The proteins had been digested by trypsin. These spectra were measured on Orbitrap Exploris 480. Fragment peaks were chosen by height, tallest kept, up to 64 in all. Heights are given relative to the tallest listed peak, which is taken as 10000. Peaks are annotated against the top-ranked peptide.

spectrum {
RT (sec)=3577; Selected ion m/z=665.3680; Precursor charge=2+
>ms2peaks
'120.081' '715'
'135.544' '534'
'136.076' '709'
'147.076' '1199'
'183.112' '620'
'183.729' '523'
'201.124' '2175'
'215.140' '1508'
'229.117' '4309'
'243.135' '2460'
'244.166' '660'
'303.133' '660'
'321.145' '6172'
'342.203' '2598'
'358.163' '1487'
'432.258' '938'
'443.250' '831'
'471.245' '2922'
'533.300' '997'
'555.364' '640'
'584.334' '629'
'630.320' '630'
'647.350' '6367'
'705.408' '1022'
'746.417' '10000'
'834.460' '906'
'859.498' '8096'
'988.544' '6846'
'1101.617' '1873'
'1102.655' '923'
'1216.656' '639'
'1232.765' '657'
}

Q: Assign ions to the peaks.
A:
432.258	y4
533.300	y5
647.350	y6
746.417	y7
859.498	y8
988.544	y9
1101.617	y10
1216.656	y11
229.117	b2
342.203	b3
471.245	b4
584.334	b5
630.320	y6-NH3
201.124	a2
443.250	a4
215.140	int. IE-CO
243.135	int. IE
358.163	int. DIE

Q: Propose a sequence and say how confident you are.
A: LDIEIVNTAVSR
Match confidence: very strong, 99%

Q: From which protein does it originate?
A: beta-glucosidase (AO090701000274, Q2U8V9, Aspergillus oryzae), residues 356 to 367.